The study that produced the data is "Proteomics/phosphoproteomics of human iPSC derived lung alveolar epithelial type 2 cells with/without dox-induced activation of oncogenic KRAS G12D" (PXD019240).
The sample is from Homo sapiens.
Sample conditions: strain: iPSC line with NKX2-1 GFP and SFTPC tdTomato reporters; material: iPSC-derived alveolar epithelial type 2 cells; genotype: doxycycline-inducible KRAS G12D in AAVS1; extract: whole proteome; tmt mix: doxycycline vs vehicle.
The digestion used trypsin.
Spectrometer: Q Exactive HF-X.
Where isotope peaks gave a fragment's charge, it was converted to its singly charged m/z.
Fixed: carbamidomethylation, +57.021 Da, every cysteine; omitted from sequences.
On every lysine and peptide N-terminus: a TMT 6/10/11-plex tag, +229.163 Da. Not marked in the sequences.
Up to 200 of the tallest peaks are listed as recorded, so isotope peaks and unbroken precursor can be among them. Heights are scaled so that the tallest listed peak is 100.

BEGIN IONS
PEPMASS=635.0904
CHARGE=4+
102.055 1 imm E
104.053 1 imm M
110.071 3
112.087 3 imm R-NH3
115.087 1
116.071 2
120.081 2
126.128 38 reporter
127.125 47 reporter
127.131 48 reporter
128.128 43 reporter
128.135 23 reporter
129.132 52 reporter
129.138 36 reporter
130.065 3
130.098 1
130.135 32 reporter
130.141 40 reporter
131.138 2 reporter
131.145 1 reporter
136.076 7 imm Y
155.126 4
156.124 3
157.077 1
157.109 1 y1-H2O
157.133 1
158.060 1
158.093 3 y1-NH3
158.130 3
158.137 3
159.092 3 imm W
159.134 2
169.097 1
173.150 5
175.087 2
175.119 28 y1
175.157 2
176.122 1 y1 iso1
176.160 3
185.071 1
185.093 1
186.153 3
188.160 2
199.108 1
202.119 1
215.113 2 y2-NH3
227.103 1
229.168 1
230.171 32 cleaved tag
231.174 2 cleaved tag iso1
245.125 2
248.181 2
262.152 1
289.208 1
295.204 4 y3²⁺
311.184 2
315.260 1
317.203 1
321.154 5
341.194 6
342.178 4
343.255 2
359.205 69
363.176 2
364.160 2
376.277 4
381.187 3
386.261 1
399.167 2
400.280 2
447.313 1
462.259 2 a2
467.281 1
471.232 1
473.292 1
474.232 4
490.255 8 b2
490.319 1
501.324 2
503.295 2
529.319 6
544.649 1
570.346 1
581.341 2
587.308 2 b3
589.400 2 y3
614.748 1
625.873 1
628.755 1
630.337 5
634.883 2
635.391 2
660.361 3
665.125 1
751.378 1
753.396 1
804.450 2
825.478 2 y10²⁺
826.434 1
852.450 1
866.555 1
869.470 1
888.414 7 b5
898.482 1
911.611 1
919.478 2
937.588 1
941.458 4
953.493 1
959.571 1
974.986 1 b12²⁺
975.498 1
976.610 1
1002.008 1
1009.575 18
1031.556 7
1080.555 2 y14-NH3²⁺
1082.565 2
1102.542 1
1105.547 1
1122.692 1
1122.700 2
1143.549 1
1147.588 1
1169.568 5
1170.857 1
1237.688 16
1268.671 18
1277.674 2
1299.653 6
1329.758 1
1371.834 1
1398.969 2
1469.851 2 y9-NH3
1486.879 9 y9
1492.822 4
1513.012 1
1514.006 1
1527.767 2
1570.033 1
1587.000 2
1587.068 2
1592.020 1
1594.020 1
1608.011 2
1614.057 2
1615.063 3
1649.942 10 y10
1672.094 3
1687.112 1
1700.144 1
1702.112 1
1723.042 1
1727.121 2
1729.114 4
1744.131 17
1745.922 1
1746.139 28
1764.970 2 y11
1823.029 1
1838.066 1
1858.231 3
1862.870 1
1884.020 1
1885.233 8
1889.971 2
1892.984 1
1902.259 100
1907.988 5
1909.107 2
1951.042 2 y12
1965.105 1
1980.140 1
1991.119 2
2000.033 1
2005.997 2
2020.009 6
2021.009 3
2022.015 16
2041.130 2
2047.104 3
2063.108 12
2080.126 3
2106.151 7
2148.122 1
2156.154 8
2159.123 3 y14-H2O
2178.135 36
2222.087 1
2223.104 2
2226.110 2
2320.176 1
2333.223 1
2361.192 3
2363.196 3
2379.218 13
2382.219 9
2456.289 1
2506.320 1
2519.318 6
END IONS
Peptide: MEPWDYPAKQEDKGR, probability 0.90
Modified residues: only the fixed ones
Chemical formula: C105[13C]12H180N25[15N]3O32S
Theoretical neutral mass: 2536.3353 Da
Intensity explained: 43%
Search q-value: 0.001
Residues the ladder does not order: M1-E2, P7-D12, K13-G14